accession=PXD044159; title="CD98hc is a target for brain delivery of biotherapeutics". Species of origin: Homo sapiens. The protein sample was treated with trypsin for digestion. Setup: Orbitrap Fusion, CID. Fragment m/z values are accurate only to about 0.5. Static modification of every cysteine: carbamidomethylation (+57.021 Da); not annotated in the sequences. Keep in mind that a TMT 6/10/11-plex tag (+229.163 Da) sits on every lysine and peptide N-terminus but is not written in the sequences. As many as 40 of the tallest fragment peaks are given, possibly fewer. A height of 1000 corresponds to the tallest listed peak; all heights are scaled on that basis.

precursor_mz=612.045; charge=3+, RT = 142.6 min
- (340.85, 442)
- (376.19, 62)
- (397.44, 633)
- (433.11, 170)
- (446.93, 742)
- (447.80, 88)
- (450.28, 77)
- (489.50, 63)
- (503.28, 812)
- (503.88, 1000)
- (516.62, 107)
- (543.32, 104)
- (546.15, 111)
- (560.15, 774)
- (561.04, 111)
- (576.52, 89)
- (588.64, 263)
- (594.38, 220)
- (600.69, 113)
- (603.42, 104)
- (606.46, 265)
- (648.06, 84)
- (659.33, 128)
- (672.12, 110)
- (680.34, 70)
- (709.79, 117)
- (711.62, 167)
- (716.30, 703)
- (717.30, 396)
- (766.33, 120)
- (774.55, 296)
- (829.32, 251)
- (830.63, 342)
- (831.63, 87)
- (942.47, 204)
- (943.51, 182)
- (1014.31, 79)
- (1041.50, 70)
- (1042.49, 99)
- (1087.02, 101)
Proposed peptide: SLLHLVLLGNQIER
Confidence in the match: very high, 99%
Molecular formula: C80[13C]4H145N22[15N]O22
Measured neutral mass: 1833.113 Da
Stretches of unproven order: S1-L3, N10-Q11
Fragment matches: 340.85 -> b4²⁺ | 397.44 -> b5²⁺ | 446.93 -> b6²⁺ | 503.28 -> b7²⁺ | 543.32 -> b3 | 560.15 -> b8²⁺ | 588.64 -> b9²⁺ | 659.33 -> y5 | 680.34 -> b4 | 709.79 -> b11²⁺ | 716.30 -> y6 | 717.30 -> y6 13C | 766.33 -> b12²⁺ | 829.32 -> y7 | 830.63 -> b13²⁺ | 942.47 -> y8 | 1041.50 -> y9